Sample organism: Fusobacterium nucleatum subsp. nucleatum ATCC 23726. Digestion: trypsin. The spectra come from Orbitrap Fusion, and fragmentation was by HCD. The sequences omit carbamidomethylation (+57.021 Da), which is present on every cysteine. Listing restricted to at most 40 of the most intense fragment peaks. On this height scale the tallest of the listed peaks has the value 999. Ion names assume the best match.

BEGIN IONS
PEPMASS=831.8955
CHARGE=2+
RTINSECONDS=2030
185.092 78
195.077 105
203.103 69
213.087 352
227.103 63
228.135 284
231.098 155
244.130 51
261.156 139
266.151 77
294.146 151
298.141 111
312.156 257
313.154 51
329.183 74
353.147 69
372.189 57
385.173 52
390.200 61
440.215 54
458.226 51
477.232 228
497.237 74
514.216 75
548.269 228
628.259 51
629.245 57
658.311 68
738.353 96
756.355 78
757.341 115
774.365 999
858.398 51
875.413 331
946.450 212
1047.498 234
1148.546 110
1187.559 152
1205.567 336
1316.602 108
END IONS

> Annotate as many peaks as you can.
ion	m/z
y2 +NK	261.16
y3 +E	390.20
y4 +S	477.23
y5 +A	548.27
y7 +PE	774.37
y8 +T	875.41
y9 +A	946.45
y10 +T	1047.50
y11 +T	1148.55
y12 +G	1205.57
b2 +ET	231.10
b4 +VQ	458.23
y2-NH3	244.13
y3-H2O	372.19
y7-H2O	756.36
y7-NH3	757.34
y12-H2O	1187.56
y13-NH3	1316.60
y13-H2O(2+)	658.31
b2-H2O	213.09
b3-H2O	312.16
b4-H2O	440.22
b5-H2O	497.24
a2	203.10
int. PE	227.10
int. VQ	228.14
int. PEA	298.14
int. TVQ	329.18
int. PEAS	385.17
int. PEASE	514.22
int. PEASEN	628.26

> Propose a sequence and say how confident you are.
1. ETVQGTTATPEASENK | 99%

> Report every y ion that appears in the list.
y2, y3, y4, y5, y7, y8, y9, y10, y11 and y12.